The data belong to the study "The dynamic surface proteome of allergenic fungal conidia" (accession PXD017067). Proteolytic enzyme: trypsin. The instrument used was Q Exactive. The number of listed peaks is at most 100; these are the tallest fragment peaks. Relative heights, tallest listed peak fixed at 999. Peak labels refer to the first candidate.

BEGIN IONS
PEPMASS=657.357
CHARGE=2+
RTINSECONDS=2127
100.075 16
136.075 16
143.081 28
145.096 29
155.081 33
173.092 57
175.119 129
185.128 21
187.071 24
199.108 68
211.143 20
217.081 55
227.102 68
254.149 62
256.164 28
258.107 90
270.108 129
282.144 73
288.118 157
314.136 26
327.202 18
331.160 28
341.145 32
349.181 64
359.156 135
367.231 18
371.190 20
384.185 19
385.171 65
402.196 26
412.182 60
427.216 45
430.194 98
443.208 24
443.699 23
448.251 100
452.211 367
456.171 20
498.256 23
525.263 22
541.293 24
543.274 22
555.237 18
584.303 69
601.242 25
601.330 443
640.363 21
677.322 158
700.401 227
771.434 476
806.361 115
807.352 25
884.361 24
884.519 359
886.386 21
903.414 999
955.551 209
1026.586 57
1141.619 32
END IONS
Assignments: 175.119 y1 +R; 601.330 y5; 700.401 y6 +V; 771.434 y7 +A; 884.519 y8 +L; 955.551 y9 +A; 1026.586 y10 +A; 1141.619 y11 +D; 173.092 b2 +AT; 288.118 b3 +D; 359.156 b4 +A; 430.194 b5 +A; 543.274 b6 +L; 584.303 y5-NH3; 155.081 b2-H2O; 270.108 b3-H2O; 341.145 b4-H2O; 412.182 b5-H2O; 525.263 b6-H2O; 145.096 a2; 331.160 a4; 402.196 a5; 143.081 int(AA); 185.128 int(AL); 187.071 int(DA); 211.143 int(PL); 217.081 int(TD); 256.164 int(AAL); 258.107 int(DAA); 327.202 int(AALA); 371.190 int(DAAL); 427.216 int(PLSE)
Leading candidate: ATDAALAVPLSER - 99%
Formula: C56H96N16O20; Theoretical neutral mass: 1312.6987 Da; Matched intensity: 56%; Bond coverage: 8 of 12; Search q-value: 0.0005; Precursor neutral mass: 1312.699 Da; Specificity: one end was not made by the enzyme